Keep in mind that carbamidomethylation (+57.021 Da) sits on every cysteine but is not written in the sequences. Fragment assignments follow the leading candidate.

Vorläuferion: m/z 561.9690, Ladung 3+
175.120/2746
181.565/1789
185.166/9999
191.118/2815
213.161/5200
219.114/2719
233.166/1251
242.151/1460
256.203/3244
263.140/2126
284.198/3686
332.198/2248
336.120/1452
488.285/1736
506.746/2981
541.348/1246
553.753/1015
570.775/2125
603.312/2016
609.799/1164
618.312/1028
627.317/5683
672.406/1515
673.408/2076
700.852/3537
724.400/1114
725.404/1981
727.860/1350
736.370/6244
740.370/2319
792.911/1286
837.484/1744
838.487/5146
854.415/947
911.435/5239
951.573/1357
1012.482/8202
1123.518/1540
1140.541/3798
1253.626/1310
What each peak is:
175.120: y1
488.285: y4
603.312: y5
740.370: y6
854.415: y7
911.435: y8
1012.482: y9
506.746: y9^2+
1140.541: y10
570.775: y10^2+
1253.626: y11
627.317: y11^2+
700.852: y12^2+
736.370: y13^2+
792.911: y14^2+
213.161: b2
284.198: b3
672.406: b6
1123.518: y10-NH3
618.312: y11-H2O^2+
727.860: y13-NH3^2+
185.166: a2
256.203: a3
191.118: int(AF-CO)
219.114: int(AF)
242.151: int(LQ)
332.198: int(LAF)
Interpretation: VLAFLQTGNHDEALR
P(correct): 99%
Runners-up: none in contention
Mods: none
Formula: C74H118N22O23
Calculated monoisotopic mass: 1682.8740 Da
Precursor error: +6.6 ppm
Matched intensity: 79%
Backbone bonds with an ion: 12 of 14

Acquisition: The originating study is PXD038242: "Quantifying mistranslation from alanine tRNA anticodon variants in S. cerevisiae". In terms of species, the sample is from Saccharomyces cerevisiae. The digestion used trypsin. Tandem mass spectra were obtained on Orbitrap Eclipse by means of HCD fragmentation.